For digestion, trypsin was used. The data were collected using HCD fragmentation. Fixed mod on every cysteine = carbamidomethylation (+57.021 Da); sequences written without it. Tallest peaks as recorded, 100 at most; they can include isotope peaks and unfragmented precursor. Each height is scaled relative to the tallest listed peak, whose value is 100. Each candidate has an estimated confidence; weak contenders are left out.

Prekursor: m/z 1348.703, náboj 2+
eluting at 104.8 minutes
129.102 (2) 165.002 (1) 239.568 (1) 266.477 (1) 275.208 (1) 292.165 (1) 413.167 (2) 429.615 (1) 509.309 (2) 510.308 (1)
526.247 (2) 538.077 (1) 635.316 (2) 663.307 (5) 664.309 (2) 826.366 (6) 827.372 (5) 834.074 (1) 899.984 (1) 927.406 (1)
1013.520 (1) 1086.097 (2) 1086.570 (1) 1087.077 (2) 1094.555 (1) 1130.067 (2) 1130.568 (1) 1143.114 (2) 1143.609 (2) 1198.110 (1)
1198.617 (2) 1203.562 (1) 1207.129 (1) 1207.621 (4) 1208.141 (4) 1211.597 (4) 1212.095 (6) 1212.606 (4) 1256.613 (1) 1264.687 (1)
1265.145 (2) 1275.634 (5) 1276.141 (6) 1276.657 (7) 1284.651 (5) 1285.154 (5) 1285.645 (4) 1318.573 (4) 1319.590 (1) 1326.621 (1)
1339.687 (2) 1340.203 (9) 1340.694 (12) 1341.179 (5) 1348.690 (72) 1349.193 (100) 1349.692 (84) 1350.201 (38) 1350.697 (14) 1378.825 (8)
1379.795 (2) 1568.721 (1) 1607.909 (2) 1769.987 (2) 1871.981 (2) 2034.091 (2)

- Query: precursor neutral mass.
  Computed: 2695.391 Da. Method: (m/z − 1.00728) × 2.

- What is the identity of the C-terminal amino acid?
  The residue is lysine (K).

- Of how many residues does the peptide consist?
  It contains 23 residues.

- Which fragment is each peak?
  {"1340.694": "prec-NH3^2 iso1", "1340.203": "prec-NH3^2", "1378.825": "y12", "826.366": "b7", "1276.141": "b22^2 iso1", "1212.095": "b21^2 iso1", "1275.634": "b22^2", "663.307": "b6", "827.372": "b7 iso1", "1212.606": "b21^2 iso2", "1318.573": "b11", "1207.621": "y20^2 iso1", "1211.597": "b21^2", "2034.091": "y17", "413.167": "b4", "526.247": "b5", "1339.687": "prec-H2O^2", "1086.097": "y18^2", "635.316": "a6", "664.309": "b6 iso1", "509.309": "y4", "1769.987": "y15", "129.102": "y1-H2O", "1130.067": "b20^2", "1207.129": "y20^2", "927.406": "b8", "1264.687": "y21^2", "1094.555": "b19^2", "1203.562": "b10", "1130.568": "b20^2 iso1", "292.165": "int. YK", "510.308": "y4 iso1", "275.208": "y2"}

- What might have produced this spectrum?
  1. APDELHYTYLDTFGRPVIVAYKK | 99%

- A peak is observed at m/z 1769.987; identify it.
  The signal at m/z 1769.987 corresponds to y15, namely the last 15 residues (YLDTFGRPVIVAYKK), charge 1+.

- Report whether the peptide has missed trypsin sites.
  1 skipped, after K22.

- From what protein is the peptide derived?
  Dolichyl-diphosphooligosaccharide--protein glycosyltransferase subunit 1 (RPN1, P04843), residues 392 to 414.